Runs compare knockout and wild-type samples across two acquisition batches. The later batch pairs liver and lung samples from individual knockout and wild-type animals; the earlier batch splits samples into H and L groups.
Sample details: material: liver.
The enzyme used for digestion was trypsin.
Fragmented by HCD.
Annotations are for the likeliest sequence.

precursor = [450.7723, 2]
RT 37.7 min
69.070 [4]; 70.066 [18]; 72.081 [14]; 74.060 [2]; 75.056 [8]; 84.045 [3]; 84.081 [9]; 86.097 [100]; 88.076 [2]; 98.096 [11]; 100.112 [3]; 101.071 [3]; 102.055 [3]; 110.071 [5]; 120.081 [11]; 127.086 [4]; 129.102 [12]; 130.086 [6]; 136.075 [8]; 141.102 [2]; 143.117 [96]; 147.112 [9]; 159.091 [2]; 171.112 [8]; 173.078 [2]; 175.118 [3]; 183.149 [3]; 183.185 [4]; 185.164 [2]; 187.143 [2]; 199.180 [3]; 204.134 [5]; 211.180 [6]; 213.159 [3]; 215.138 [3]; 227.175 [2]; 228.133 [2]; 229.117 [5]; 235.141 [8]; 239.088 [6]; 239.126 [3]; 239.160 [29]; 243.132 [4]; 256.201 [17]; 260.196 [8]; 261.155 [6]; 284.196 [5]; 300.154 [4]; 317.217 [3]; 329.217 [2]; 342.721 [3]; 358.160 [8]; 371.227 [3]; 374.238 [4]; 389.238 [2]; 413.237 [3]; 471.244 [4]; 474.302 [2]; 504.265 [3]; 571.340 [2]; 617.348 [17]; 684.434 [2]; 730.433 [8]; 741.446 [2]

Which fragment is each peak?
84.045: immonium E-H2O, 84.081: immonium K-NH3, 86.097: immonium L/I, 102.055: immonium E, 129.102: y1-H2O+, 130.086: y1-NH3+, 143.117: a1+, 147.112: y1+, 171.112: b1+, 199.180: internal IL-CO, 215.138: internal EL-CO, 227.175: internal IL, 229.117: internal LD, 243.132: internal EL, 256.201: a2+, 260.196: y2+, 284.196: b2+, 358.160: internal LDE, 371.227: y3-H2O+, 389.238: y3+, 471.244: internal ILDE, 504.265: y4+, 617.348: y5+, 730.433: y6+

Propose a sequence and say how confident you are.
[Carbamidomethyl]-IILDELK, high, 85%

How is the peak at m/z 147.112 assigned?
You are looking at y1+ at m/z 147.112, which corresponds to the last residue (K), charge 1+.

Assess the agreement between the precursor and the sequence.
-3.0 ppm, based on a calculated m/z of 450.7737.